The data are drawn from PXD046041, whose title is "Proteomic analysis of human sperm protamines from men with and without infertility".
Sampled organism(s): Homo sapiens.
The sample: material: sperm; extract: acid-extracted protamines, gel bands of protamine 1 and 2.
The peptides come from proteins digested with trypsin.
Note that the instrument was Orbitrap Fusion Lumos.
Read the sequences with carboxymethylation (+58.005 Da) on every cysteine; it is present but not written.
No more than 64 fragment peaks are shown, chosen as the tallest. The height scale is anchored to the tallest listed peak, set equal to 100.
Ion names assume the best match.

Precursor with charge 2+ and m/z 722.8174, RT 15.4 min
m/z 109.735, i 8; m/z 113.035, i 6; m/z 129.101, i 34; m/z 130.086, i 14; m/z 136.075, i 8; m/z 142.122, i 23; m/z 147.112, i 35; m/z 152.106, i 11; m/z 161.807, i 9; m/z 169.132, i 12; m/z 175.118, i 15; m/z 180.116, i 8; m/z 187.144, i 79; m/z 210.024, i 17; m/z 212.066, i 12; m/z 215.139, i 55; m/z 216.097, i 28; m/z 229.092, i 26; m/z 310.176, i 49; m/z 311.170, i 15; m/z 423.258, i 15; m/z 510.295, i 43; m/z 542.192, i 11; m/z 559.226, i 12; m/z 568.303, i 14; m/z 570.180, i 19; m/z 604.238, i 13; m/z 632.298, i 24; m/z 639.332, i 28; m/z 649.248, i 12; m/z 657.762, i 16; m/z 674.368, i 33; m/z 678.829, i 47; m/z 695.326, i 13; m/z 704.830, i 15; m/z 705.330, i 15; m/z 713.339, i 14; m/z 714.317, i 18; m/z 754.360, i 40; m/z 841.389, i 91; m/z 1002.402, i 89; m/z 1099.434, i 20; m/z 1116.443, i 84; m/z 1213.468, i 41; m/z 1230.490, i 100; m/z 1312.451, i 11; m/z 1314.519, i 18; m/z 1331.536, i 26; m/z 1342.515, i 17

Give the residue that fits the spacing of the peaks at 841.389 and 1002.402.
Observed 161.013, residue mass 161.015, matched to cysteine (C) with carboxymethylation.

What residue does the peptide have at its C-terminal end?
Lysine (K).

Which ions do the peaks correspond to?
129.101 y1-H2O | 130.086 y1-NH3 | 136.075 imm. Y | 147.112 y1 | 187.144 a2 | 215.139 b2 | 216.097 int(TN) | 229.092 int(NN) | 310.176 y2 | 311.170 b3-H2O | 423.258 y3 | 510.295 y4 | 604.238 b5 | 639.332 y5 | 657.762 y11-NH3^2 | 754.360 y6 | 841.389 y7 | 1002.402 y8 | 1116.443 y9 | 1213.468 y10-NH3 | 1230.490 y10 | 1314.519 y11-NH3 | 1331.536 y11

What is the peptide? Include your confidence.
- LTNNCSDESLYK (confidence 0.99)

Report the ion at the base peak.
The identity of the m/z 1230.490 peak is y10: the last 10 residues (NNCSDESLYK), charge 1+.

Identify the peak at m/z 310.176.
That's y2 at m/z 310.176, in other words the last 2 residues (YK), charge 1+.